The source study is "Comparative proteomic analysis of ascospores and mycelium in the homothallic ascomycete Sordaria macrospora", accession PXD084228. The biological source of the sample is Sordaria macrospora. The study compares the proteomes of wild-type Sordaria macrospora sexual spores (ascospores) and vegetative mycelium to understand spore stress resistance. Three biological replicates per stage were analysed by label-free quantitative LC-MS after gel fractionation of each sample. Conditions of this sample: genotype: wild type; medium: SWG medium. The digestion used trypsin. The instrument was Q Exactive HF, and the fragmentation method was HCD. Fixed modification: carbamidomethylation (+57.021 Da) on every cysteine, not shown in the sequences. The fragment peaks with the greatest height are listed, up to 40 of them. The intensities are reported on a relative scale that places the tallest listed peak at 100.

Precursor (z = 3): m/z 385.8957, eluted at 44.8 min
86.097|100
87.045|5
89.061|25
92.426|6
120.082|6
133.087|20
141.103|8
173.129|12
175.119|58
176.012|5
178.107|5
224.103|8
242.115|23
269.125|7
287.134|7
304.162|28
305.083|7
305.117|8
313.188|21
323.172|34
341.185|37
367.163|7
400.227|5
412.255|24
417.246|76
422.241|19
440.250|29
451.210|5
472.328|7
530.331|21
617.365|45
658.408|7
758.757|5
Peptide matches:
1. VPGSVVSLIER, 99%
Elemental formula: C51H90N14O16
Calculated mass: 1154.6659 Da
Explained intensity: 78%
Bond coverage: 7 of 10
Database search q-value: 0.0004
Protein match: Eukaryotic translation initiation factor 3 subunit C (NIP1, A0A8S8ZJD4)
Protein positions: 377-387
Neutral mass: 1154.665 Da
Peak annotations: 86.10 = Imm-L/I | 175.12 = y(1)+ | 224.10 = internal PGS-H2O | 242.12 = internal PGS | 287.13 = y(2)-NH3+ | 304.16 = y(2)+ | 313.19 = a(4)+ | 323.17 = b(4)-H2O+ | 341.19 = b(4)+ | 412.26 = a(5)+ | 417.25 = y(3)+ | 422.24 = b(5)-H2O+ | 440.25 = b(5)+ | 530.33 = y(4)+ | 617.37 = y(5)+